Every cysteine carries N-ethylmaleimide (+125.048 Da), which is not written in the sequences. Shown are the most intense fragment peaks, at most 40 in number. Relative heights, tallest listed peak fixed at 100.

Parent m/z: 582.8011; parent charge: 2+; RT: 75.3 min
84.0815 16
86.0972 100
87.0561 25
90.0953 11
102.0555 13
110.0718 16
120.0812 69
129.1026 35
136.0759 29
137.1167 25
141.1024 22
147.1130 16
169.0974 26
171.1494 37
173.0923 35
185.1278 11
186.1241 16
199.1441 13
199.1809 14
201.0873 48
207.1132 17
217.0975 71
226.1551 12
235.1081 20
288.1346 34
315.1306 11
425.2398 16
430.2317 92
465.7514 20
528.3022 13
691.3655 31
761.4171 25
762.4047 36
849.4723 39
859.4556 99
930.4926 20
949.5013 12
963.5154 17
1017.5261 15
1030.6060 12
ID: FSAPAYTEIR[+10.0083]
Match confidence: 99%
Modifications: a heavy SILAC label on R10
Formula: C47[13C]6H79N9[15N]4O16
Calculated mass: 1163.5850 Da
Mass error: +2.2 ppm
Backbone bonds with an ion: 7 of 9
Observed mass: 1163.588 Da
Annotated peaks:
  86.0972 Imm-L/I
  102.0555 Imm-E
  120.0812 Imm-F
  136.0759 Imm-Y
  141.1024 int(AP-CO)
  169.0974 int(AP)
  185.1278 y1
  207.1132 a2
  217.0975 b2-H2O
  235.1081 b2
  288.1346 b3-H2O
  430.2317 y7^2+
  465.7514 y8^2+
  528.3022 y4
  691.3655 y5
  762.4047 y6
  859.4556 y7
  930.4926 y8
  1017.5261 y9

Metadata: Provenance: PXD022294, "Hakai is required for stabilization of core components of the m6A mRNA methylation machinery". Taxon: Drosophila melanogaster. Proteolysis was carried out with trypsin. Spectra were recorded on Q Exactive Plus using HCD fragmentation.